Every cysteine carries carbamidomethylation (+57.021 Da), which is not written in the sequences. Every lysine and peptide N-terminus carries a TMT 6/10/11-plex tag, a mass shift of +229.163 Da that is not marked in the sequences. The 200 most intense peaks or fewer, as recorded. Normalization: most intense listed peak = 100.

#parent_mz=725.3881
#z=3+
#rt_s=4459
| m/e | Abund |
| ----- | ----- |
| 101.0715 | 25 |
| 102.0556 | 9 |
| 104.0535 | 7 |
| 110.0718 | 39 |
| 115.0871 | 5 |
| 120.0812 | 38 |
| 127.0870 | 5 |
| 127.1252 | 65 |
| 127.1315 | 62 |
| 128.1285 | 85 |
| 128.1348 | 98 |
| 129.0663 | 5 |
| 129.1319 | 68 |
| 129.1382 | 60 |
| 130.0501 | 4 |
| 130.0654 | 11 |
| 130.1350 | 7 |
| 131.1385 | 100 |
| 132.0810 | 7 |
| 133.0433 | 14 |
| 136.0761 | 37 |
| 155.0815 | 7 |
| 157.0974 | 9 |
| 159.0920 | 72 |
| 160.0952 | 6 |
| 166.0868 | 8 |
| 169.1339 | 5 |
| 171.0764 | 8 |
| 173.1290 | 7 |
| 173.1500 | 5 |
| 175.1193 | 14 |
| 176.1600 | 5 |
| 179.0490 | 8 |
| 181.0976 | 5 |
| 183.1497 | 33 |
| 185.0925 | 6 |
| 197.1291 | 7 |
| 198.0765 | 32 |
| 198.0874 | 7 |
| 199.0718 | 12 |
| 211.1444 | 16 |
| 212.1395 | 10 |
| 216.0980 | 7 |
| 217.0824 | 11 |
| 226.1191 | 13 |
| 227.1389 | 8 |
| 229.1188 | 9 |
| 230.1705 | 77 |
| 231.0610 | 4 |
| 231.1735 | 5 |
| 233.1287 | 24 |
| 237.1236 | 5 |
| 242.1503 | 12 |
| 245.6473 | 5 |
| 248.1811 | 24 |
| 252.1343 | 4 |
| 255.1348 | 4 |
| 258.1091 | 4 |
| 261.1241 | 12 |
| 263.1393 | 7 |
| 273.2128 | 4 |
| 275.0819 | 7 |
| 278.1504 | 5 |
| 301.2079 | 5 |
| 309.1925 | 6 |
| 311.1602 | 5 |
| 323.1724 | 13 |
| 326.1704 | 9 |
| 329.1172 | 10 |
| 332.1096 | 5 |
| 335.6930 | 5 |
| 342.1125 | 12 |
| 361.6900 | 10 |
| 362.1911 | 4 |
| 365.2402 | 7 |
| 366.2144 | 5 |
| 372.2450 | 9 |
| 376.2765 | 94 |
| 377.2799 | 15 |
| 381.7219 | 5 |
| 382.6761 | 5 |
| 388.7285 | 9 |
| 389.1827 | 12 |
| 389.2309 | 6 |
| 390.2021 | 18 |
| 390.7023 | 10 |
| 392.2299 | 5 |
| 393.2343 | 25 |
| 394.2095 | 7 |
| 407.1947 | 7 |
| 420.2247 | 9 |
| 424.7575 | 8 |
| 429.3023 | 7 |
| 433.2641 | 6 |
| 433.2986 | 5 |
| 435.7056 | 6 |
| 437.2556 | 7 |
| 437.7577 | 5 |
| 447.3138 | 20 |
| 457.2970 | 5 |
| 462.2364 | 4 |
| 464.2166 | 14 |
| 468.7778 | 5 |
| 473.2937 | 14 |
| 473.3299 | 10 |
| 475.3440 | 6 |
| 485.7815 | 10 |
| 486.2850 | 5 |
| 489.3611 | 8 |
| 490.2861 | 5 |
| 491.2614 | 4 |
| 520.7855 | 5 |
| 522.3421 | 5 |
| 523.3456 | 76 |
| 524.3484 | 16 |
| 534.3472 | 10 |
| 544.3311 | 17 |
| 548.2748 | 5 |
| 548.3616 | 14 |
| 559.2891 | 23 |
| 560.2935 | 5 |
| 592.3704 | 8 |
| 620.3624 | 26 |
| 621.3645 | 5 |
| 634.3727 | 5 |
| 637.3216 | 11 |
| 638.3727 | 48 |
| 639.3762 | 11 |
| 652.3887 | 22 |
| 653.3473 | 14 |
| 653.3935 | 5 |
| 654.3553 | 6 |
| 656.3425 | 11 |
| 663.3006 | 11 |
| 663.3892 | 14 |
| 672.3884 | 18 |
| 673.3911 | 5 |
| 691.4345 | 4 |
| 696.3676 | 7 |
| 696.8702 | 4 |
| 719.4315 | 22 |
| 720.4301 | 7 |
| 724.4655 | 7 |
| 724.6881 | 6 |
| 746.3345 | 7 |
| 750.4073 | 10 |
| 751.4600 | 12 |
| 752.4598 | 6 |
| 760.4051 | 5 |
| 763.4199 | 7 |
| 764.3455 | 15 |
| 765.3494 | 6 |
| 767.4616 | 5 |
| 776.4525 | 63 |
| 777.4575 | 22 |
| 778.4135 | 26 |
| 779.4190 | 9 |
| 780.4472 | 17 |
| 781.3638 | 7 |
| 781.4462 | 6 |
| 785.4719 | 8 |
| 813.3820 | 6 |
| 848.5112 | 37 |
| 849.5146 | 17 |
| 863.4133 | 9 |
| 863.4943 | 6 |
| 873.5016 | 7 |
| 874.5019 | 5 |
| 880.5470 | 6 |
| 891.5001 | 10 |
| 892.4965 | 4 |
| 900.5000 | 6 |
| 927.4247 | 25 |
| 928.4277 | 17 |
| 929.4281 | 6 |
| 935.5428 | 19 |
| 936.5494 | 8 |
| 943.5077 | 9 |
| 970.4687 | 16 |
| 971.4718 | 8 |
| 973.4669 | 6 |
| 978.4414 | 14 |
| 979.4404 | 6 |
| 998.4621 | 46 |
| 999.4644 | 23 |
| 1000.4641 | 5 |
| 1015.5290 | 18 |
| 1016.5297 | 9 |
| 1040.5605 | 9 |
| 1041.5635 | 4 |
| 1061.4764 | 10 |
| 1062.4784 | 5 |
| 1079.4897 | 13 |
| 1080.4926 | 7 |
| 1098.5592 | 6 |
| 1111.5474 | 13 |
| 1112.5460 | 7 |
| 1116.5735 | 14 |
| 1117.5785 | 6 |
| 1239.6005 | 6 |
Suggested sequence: YPYCGGALQSPIDFK [0.99]
PTMs: only the fixed ones
Chemical formula: C95[13C]8H154N20[15N]2O27S
Monoisotopic mass: 2173.1284 Da
Intensity explained: 48%
Bond coverage: 13 of 14
From protein: Carbonic anhydrase (CA12, I3KDY3)
Protein's organism: Oreochromis niloticus
Neutral mass: 2173.142 Da
Order taken from the database: none
Ions assigned: imm Q 101.0715; imm F 120.0812; tag reporter 127.1252; tag reporter 127.1315; tag reporter 128.1285; tag reporter 128.1348; tag reporter 129.1319; tag reporter 129.1382; tag reporter 130.1350; tag reporter 131.1385; imm C(cam) 133.0433; imm Y 136.0761; intact tag 230.1705; intact tag iso1 231.1735; internal GAL 242.1503; internal CGG 275.0819; internal PID 326.1704; a1 365.2402; y1 376.2765; y1 iso1 377.2799; b1 393.2343; y5++ 424.7575; b2 490.2861; y2 523.3456; y2 iso1 524.3484; y3-H2O 620.3624; y3-H2O iso1 621.3645; y3 638.3727; y3 iso1 639.3762; b3 653.3473; b3 iso1 654.3553; y4 751.4600; y4 iso1 752.4598; b4 813.3820; y5 848.5112; y5 iso1 849.5146; b6 927.4247; b6 iso1 928.4277; b6 iso2 929.4281; y6 935.5428; y6 iso1 936.5494; a7 970.4687; a7 iso1 971.4718; b7 998.4621; b7 iso1 999.4644; b7 iso2 1000.4641; b8 1111.5474; b8 iso1 1112.5460; b9 1239.6005

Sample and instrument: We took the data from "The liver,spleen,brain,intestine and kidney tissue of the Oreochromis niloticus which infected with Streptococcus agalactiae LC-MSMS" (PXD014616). The sample was obtained from Oreochromis niloticus niloticus. Digestion was done with trypsin. The measurements used Q Exactive as the mass spectrometer and HCD for fragmentation.